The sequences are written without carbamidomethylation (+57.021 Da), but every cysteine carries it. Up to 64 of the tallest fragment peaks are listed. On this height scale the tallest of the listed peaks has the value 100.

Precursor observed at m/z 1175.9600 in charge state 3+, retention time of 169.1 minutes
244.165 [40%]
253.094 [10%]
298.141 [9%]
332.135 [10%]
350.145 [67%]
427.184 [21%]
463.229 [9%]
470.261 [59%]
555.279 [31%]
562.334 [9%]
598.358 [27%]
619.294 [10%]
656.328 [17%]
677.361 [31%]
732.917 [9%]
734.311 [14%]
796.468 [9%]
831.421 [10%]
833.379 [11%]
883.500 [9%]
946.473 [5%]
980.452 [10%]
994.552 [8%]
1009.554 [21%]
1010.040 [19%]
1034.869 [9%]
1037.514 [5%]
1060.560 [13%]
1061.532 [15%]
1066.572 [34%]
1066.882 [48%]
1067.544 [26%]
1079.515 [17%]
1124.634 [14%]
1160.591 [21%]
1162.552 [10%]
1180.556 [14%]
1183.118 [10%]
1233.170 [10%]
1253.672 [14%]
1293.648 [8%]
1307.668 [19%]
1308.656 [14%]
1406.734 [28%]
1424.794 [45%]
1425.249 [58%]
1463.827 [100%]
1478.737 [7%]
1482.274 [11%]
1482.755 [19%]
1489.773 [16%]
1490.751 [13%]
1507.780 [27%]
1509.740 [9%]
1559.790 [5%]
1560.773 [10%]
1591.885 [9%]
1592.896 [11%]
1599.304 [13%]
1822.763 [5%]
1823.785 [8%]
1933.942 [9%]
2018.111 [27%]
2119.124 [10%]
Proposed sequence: TLLPHDPTADVFVTPAEEKPIEIQWVKPEPK isolated at M+1 (confidence 90%)
Modified residues: none
Share of listed intensity explained: 56%
From protein: Ribosome biogenesis protein BRX1 homolog (BRIX1, Q8TDN6)
Species: Homo sapiens
Observed mass: 3524.858 Da (M+1 peak)
Order taken from the database: T1-L3, P4-H5, P7-D10, P15-E18, P20-I21, I23-Q24, W25-V26, P28-E29, P30-K31
Ions assigned:
ion	m/z
y2	244.165
int. HD	253.094
int. PAE	298.141
int. PHD	350.145
int. PAEE	427.184
int. LPHD	463.229
y4	470.261
int. PAEEK	555.279
b5	562.334
y5	598.358
b6	677.361
y13++	796.468
y7	883.500
y8-NH3	994.552
y17++	1009.554
b10	1061.532
y9	1124.634
b11	1160.591
y10	1253.672
b12	1307.668
b13	1406.734
y12	1463.827
y26++	1482.274
b14-H2O	1489.773
b14	1507.780
y28++	1599.304
b18	1933.942
y17	2018.111
y18	2119.124

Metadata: Derived from Homo sapiens. Conditions of this sample: strain: OVISE; material: cultured cells; genotype: ARID1A mutant with tet-inducible wild-type ARID1A; treatment: doxycycline (ARID1A induction); dose: 1 µg/ml; time: 96 h; medium: RPMI 1640 with 10% fetal calf serum. The enzyme used for digestion was trypsin. Fragmentation method: HCD.